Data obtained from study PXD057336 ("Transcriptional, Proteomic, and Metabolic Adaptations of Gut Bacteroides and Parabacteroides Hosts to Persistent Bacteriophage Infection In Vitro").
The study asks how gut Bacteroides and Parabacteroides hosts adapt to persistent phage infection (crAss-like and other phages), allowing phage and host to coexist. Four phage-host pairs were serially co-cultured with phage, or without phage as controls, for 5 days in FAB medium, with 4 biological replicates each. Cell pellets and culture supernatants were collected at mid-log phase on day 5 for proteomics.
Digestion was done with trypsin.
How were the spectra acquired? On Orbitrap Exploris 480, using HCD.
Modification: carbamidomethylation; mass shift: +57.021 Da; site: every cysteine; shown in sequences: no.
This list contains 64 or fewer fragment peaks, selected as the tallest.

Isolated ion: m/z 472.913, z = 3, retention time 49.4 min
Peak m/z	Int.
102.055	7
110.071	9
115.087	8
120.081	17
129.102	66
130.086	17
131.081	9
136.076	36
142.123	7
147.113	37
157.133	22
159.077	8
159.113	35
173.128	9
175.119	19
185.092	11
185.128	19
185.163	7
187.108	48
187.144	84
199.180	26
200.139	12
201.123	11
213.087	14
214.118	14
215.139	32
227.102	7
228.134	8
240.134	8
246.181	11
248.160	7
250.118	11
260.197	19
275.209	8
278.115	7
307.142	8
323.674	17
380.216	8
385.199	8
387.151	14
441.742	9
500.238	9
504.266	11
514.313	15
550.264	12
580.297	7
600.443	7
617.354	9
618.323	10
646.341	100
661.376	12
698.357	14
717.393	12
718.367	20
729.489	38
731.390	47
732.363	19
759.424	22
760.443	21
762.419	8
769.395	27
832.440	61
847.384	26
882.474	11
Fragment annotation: immonium Y 136.076; y7 769.395; y1 175.119; y6 698.357; y8 882.474; immonium H 110.071; a2 131.081; y8^2 441.742; b3-18 240.134; b2 159.077; y7^2 385.199; y10^2 580.297
Interpretation: GTVNYIAGHTLDR [0.90]
PTMs: none
Chemical formula: C61H97N19O20
Calculated monoisotopic mass: 1415.7157 Da
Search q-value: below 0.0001
Neutral mass: 1415.717 Da